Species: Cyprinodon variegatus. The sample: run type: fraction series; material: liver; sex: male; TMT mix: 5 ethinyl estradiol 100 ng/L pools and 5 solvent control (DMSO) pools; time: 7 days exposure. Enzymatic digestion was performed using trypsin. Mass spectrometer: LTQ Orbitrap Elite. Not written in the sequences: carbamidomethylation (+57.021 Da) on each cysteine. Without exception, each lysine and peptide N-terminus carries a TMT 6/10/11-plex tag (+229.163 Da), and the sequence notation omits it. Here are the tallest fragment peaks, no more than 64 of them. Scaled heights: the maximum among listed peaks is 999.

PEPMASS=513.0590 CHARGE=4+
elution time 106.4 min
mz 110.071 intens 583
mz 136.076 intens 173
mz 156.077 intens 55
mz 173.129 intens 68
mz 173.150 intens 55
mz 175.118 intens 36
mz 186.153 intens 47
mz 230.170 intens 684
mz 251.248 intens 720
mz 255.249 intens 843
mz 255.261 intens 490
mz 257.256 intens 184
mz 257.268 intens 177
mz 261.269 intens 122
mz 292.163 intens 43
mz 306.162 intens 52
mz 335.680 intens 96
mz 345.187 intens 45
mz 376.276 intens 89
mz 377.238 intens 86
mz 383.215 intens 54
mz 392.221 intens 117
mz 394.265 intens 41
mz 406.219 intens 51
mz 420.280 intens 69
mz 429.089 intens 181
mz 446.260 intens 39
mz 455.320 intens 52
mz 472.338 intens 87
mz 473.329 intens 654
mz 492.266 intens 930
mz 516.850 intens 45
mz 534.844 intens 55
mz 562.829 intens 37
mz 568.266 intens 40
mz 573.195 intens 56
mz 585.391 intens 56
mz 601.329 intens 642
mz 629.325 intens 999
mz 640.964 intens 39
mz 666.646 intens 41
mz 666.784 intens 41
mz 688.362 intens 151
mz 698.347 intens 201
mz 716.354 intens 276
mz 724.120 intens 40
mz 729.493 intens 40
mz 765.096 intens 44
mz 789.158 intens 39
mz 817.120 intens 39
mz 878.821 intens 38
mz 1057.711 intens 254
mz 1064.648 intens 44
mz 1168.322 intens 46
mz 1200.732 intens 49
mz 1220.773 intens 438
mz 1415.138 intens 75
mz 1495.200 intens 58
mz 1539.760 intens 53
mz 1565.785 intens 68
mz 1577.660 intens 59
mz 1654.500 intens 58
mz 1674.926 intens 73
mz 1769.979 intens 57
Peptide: FN[Deamidated]HSLYNLKPK (prob. 99%)
Mods: deamidation on N2; Formula: C88[13C]12H156N19[15N]3O23; Precursor mass error: +2.0 ppm; Share of listed intensity explained: 58%; Bonds covered: 9 of 10; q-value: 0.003; Measured neutral mass: 2048.207 Da
Matched peaks:
- 110.071: H immonium
- 136.076: Y immonium
- 230.170: intact tag
- 306.162: b3-18^2
- 376.276: y1
- 377.238: b1
- 406.219: b5-18^2
- 455.320: y2-18
- 472.338: y4^2
- 473.329: y2
- 492.266: b2
- 585.391: int(NLK)
- 601.329: a3
- 629.325: b3
- 688.362: a4
- 698.347: b4-18
- 716.354: b4
- 1057.711: y5
- 1220.773: y6